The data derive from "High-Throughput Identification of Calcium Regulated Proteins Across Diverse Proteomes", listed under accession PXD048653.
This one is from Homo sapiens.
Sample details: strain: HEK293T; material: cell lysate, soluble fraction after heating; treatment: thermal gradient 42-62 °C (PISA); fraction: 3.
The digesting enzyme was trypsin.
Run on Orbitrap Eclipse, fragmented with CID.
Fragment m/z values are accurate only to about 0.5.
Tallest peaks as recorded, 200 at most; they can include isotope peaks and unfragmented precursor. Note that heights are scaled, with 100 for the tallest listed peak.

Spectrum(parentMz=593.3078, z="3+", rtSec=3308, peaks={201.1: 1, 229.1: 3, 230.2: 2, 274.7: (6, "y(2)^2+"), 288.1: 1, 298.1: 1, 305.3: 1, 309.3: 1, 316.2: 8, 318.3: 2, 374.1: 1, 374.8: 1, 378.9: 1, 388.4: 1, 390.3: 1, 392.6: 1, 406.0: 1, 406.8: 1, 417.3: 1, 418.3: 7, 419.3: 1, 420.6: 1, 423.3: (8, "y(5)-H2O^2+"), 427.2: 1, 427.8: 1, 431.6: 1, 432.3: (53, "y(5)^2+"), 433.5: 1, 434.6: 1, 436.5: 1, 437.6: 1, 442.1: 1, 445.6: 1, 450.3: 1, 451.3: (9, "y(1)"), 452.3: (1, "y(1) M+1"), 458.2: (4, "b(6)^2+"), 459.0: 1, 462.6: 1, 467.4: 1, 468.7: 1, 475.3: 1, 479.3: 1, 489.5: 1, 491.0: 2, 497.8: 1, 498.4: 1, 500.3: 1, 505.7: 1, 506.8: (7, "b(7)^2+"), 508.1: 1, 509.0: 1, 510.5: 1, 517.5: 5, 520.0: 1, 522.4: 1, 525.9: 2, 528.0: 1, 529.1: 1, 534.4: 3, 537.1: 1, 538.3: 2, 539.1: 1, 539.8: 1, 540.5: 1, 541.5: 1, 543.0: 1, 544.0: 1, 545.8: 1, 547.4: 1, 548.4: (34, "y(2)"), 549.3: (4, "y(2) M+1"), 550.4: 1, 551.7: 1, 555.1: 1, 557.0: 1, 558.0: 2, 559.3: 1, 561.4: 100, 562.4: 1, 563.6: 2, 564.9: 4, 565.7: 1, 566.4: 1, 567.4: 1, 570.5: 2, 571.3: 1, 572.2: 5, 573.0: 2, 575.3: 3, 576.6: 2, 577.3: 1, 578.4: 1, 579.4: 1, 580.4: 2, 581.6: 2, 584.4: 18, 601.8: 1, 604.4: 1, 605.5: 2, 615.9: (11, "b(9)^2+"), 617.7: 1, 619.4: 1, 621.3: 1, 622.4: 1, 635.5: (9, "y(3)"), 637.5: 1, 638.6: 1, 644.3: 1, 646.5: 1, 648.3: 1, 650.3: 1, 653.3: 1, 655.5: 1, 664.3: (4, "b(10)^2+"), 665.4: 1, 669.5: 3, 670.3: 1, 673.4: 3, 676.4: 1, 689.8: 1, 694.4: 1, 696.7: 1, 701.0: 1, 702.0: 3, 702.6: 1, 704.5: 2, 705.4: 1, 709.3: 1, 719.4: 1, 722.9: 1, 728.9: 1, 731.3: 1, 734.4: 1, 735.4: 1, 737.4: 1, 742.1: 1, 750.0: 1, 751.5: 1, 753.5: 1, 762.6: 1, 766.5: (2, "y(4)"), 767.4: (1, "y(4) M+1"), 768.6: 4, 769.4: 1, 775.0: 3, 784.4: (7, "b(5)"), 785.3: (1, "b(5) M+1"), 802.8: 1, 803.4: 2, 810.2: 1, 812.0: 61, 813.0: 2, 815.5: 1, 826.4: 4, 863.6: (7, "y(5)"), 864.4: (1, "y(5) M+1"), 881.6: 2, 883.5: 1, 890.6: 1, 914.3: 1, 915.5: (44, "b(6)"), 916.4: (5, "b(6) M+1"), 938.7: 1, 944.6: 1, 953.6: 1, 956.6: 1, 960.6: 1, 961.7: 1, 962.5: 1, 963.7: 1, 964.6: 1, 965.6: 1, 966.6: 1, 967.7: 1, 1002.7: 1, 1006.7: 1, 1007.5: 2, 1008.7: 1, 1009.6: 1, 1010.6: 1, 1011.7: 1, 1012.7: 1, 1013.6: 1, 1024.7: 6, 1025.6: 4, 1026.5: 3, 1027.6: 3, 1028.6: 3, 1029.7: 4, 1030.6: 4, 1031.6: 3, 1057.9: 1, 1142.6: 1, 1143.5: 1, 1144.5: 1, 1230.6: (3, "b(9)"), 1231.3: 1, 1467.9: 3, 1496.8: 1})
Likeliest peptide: [TMTpro]-GSGDYMPMSPK[TMTpro], probability 99%
Monoisotopic mass: 1776.9036 Da
Explained intensity: 35%
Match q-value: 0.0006